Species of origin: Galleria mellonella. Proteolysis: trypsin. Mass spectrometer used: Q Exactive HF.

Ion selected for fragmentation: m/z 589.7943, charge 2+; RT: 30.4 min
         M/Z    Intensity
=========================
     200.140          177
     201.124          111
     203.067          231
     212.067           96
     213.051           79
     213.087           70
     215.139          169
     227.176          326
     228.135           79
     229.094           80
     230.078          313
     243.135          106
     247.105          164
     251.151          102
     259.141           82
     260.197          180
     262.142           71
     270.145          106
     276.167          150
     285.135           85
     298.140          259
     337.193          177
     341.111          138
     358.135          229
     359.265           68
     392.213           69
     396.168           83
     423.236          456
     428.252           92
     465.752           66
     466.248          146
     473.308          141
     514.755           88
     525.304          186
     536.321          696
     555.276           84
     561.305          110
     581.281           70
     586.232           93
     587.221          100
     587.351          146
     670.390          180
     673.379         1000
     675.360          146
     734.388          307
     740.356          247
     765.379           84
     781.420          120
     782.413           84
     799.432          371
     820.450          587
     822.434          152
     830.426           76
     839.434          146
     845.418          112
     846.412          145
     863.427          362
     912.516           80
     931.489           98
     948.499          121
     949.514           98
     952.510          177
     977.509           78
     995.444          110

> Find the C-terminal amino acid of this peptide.
Lysine [K].

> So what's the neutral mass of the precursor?
By the relation M = (m/z − 1.00728) × 2, M is 1177.574 Da.

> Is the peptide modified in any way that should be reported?
Yes, this peptide has oxidation on M5.

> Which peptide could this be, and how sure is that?
  DSLEM[+15.9949]NNVIK (98%)

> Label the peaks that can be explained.
y(7)-CH4SO 799.432, y(7) 863.427, y(6) 734.388, b(3)-H2O 298.140, b(2) 203.067, y(2) 260.197, y(6)-CH4SO 670.390, y(5) 587.351, y(4) 473.308, y(7)-H2O 845.418, y(8)-CH4SO 912.516, parent-NH3++ 581.281, y(3) 359.265
Probably mixed in: DNQFHLFTR [z=2] - b(2) 230.078, y(2) 276.167, b(3) 358.135, y(3) 423.236, y(4) 536.321, y(5) 673.379, y(6) 820.450